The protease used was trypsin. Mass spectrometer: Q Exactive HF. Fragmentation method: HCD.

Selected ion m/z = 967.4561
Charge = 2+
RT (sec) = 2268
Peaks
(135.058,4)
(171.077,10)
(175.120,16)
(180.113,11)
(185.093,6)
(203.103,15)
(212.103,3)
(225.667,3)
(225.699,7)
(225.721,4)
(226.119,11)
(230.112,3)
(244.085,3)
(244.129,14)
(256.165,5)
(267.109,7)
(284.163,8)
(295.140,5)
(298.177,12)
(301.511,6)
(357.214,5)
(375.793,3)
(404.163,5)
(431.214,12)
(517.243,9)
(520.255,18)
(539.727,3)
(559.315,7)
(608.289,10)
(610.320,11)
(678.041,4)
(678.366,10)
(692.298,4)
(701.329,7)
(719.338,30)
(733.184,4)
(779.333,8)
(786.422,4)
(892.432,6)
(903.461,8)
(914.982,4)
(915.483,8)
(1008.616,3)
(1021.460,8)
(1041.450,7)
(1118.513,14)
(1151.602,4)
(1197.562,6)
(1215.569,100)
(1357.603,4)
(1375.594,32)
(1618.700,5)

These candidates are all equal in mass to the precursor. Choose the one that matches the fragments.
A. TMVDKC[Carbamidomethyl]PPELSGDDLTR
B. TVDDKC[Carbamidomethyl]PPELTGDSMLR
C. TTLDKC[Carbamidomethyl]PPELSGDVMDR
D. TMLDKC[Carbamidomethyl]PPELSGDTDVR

The answer is C. b and y ions with a match: 1 for A, 1 for B, 15 for C and 1 for D.

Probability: 0.99
Ions assigned: y11 = 1215.569 | y12 = 1375.594 | b6 = 719.338 | y4 = 520.255 | y1 = 175.120 | b2 = 203.103 | y10 = 1118.513 | int. DK = 244.129 | b4 = 431.214 | b3-H2O = 298.177 | y11^2+ = 608.289 | int. LDKC[Carbamidomethyl] = 517.243 | y9 = 1021.460 | y7 = 779.333 | b5 = 559.315 | b6-H2O = 701.329 | b2-H2O = 185.093 | y8 = 892.432 | y11-H2O = 1197.562 | y3-NH3 = 404.163 | y14 = 1618.700 | int. LDK = 357.214 | y6 = 692.298 | y12-H2O = 1357.603